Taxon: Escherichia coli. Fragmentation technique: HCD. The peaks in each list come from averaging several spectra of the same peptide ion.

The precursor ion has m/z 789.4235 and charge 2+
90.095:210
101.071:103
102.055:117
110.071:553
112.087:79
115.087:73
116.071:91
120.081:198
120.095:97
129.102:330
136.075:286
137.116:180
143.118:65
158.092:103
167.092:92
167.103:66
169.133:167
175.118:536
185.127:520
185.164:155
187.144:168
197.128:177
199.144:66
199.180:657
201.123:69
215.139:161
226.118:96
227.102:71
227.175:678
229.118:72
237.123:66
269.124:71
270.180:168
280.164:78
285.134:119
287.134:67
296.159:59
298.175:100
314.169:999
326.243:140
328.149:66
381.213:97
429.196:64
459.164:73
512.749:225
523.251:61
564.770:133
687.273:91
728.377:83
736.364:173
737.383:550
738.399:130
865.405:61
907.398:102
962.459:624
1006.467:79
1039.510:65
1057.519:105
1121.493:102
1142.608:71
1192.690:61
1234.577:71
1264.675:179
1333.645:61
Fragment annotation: {"y1 +R[Label:13C(6)15N(4)]": 185.127, "y2 +E": 314.169, "y3 +D": 429.196, "y8++": 512.749, "b2 +II": 227.175, "b3 +V": 326.243, "b11": 1264.675, "y2-H2O": 296.159, "a2": 199.180, "imm(E)": 102.055}
Best hit: IIVIDVSENR[Label:13C(6)15N(4)]DER[Label:13C(6)15N(4)] [0.99]
Monoisotopic mass: 1576.8324 Da; Matched intensity: 32%; Cleavages seen: 6 of 12